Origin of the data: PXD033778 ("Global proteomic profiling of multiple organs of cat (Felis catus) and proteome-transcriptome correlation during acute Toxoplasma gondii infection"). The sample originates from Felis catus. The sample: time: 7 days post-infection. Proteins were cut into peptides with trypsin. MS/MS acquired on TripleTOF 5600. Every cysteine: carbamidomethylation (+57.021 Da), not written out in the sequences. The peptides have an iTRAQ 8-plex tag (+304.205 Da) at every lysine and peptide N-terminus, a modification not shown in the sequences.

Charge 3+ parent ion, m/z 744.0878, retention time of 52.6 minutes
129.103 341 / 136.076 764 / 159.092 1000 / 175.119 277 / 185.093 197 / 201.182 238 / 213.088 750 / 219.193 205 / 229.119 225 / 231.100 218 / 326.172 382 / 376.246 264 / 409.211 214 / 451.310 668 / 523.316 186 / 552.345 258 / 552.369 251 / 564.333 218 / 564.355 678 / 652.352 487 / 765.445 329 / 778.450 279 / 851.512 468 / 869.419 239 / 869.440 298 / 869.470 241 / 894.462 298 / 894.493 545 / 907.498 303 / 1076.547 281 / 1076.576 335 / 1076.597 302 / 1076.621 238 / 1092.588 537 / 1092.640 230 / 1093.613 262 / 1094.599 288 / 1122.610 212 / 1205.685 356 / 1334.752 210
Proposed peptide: AFELELSWVGEITK
ID confidence: 99%
Runners-up: none
Cleavages seen: 9 of 13
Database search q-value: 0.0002
Protein match: Proteasome subunit alpha type (PSMA3, A0A337SD26)
Position in protein: 209-222
Taxon: Felis catus
Precursor neutral mass: 2229.242 Da
Order not shown by the fragments: L6-S7, W8-V9, G10-I12
Peak annotations:
mz,ion
159.09,imm. W
451.31,y1
894.49,b5
652.35,b3
851.51,y5
1205.69,y8-H2O
765.45,b4
1076.60,b7-H2O
1094.60,b7
376.25,b1
552.37,y2
523.32,b2